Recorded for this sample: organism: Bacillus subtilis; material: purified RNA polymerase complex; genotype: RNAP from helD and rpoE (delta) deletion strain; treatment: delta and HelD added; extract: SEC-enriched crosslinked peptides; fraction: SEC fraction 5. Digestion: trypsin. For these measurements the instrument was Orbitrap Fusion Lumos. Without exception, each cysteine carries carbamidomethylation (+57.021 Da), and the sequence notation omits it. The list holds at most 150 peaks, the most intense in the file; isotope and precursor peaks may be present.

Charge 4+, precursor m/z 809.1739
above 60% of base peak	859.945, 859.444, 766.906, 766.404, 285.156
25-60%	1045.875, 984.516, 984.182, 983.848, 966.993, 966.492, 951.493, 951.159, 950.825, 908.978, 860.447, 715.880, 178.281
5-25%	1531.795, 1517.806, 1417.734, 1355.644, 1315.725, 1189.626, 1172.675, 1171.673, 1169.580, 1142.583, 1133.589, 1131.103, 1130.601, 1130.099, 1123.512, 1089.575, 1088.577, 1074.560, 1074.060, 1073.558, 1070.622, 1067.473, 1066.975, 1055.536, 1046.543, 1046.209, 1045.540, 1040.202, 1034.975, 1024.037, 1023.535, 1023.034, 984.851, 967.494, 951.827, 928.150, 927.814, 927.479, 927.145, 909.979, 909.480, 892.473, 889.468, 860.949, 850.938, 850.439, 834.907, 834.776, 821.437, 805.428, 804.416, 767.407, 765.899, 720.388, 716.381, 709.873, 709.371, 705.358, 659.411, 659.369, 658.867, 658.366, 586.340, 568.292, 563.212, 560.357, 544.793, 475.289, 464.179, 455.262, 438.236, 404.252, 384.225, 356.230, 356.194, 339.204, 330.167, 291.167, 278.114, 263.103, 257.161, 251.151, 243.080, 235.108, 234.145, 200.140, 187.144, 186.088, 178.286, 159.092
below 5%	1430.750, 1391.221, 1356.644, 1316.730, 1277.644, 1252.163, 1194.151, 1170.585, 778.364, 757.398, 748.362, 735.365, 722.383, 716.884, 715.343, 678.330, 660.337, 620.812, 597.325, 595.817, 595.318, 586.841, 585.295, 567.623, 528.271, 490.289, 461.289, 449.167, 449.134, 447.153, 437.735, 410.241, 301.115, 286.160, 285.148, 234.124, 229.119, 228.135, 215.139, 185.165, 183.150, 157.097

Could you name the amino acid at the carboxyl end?
Lysine [K].

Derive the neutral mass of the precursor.
3232.666 Da, i.e. (m/z − 1.00728) × 4.

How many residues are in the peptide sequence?
It has 31 residues.

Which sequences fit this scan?
VGQVANYDKLTLDVWTDGSTGPKEAIALGSK - firm

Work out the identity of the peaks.
234.145  y2
291.167  y3
404.252  y4
475.289  y5
659.411  y7
1070.622  y11
1171.673  y12
586.340  y12(2+)
1315.725  y14
658.366  y14(2+)
1430.750  y15
715.880  y15(2+)
1531.795  y16
766.404  y16(2+)
859.444  y17(2+)
908.978  y18(2+)
966.492  y19(2+)
1023.034  y20(2+)
1073.558  y21(2+)
1130.099  y22(2+)
1194.151  y23(2+)
834.776  y24(3+)
927.145  y26(3+)
950.825  y27(3+)
983.848  y28(3+)
1045.540  y30(3+)
157.097  b2
285.156  b3
384.225  b4
455.262  b5
1088.577  b10
544.793  b10(2+)
1189.626  b11
595.318  b11(2+)
1417.734  b13
709.371  b13(2+)
757.398  y16-18(2+)
850.439  y17-18(2+)
850.938  y17-17(2+)
438.236  b5-17
715.343  b7-17
257.161  a3
356.230  a4
186.088  int GQ
187.144  int LT-28
200.140  int QV-28
215.139  int LT
228.135  int QV
229.119  int LD
278.114  int NY
330.167  int TLD
356.194  int GQVA
464.179  int ANYD
159.092  imm W
286.160  b3+i
586.841  y12(2+)+i
595.817  b11(2+)+i
658.867  y14(2+)+i
659.369  y14(2+)+2i
709.873  b13(2+)+i
716.381  y15(2+)+i
716.884  y15(2+)+2i
766.906  y16(2+)+i
767.407  y16(2+)+2i
859.945  y17(2+)+i
860.447  y17(2+)+2i
860.949  y17(2+)+3i
909.480  y18(2+)+i
909.979  y18(2+)+2i
927.479  y26(3+)+i
927.814  y26(3+)+2i
928.150  y26(3+)+3i
951.159  y27(3+)+i
951.493  y27(3+)+2i
951.827  y27(3+)+3i
966.993  y19(2+)+i
967.494  y19(2+)+2i
984.182  y28(3+)+i
984.516  y28(3+)+2i
984.851  y28(3+)+3i
1023.535  y20(2+)+i
1024.037  y20(2+)+2i
1045.875  y30(3+)+i
1046.209  y30(3+)+2i
1046.543  y30(3+)+3i
1074.060  y21(2+)+i
1074.560  y21(2+)+2i
1089.575  b10+i
1130.601  y22(2+)+i
1131.103  y22(2+)+2i
1172.675  y12+i
1316.730  y14+i

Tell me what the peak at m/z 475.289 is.
Identity of m/z 475.289: y5 - the last 5 residues (ALGSK), charge 1+.

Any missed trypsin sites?
Missed after K9 and K23; count 2.

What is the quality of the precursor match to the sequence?
A theoretical m/z of 809.1727 puts the error at +1.5 ppm.